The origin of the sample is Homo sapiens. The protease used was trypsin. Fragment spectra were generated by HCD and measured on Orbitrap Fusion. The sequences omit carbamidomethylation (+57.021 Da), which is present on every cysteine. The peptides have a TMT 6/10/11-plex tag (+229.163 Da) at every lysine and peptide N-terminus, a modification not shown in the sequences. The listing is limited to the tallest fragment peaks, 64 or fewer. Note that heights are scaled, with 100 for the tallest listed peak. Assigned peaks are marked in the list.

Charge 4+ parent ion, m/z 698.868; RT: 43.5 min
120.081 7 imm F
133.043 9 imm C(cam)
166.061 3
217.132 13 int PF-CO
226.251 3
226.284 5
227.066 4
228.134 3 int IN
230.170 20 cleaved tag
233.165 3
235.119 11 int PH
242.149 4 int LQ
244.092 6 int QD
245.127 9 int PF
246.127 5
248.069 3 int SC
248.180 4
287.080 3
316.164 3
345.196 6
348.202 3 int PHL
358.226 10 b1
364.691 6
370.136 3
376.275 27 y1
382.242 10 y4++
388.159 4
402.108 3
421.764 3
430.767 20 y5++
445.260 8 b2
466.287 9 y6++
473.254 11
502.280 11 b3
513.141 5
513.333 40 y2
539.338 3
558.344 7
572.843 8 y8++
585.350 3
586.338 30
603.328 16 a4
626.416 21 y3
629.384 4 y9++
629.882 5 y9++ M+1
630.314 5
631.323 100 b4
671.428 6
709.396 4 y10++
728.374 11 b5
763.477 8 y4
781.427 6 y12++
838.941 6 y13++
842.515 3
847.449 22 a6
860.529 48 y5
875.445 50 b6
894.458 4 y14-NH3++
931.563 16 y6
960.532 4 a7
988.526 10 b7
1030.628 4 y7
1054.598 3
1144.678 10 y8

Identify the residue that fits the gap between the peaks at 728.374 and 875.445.
They sit 147.071 apart, and that matches phenylalanine (F) (residue mass 147.068).

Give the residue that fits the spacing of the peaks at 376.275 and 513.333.
gap=137.058; residue=histidine (H); residue mass=137.059

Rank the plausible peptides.
#1 QSGEPFLQDGSCINVAPHLHK [99%]

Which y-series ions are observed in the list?
y1, y2, y3, y4, y5, y6, y7, y8, y9, y10, y12 and y13.

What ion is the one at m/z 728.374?
mz=728.374; ion=b5; description=the first 5 residues (QSGEP), charge 1+

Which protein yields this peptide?
Lysine-specific demethylase 3B (KDM3B, Q7LBC6), residues 893 to 913.